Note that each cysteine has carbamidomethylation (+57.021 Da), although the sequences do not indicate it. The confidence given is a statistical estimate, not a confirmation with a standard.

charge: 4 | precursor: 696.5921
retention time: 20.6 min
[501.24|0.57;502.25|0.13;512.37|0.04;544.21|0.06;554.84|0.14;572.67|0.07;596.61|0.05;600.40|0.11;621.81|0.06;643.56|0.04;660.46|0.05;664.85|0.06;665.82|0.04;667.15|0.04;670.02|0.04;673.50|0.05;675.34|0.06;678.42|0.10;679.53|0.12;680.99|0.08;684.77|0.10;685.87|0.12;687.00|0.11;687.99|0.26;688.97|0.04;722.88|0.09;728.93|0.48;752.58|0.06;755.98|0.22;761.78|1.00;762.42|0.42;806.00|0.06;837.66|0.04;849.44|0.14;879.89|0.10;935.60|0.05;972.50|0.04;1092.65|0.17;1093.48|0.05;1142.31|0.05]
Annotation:
| m/z | ion |
|---|---|
| 501.24 | y4+ |
| 600.40 | y5+ |
| 722.88 | y14++ |
| 678.42 | b7+ |
| 621.81 | b12++ |
| 806.00 | b16++ |
| 849.44 | b17++ |
| 935.60 | b19++ |
| 1092.65 | b22++ |
| 728.93 | b22+++ |
| 1142.31 | b23++ |
| 761.78 | b23+++ |
| 879.89 | b26+++ |
| 660.46 | b7-H2O+ |
| 502.25 | y4+ isotope |
Proposed peptides:
1. LGHGLLSGEYSKPAAESGDGEQVPEQK [0.90]
Mods: none; Calculated monoisotopic mass: 2782.3410 Da; Matched intensity: 57%; Cleavages seen: 9 of 26; Taxon: Equus caballus; Precursor neutral mass: 2782.339 Da

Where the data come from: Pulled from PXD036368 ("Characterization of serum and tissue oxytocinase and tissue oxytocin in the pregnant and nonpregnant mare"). The sample was sourced from Equus caballus. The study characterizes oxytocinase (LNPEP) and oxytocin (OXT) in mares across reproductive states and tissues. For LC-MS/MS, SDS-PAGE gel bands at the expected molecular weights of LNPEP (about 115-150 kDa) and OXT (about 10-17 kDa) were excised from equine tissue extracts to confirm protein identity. The protease used was trypsin. The data come from Orbitrap Fusion. The fragment scans are low resolution (about ±0.5 m/z).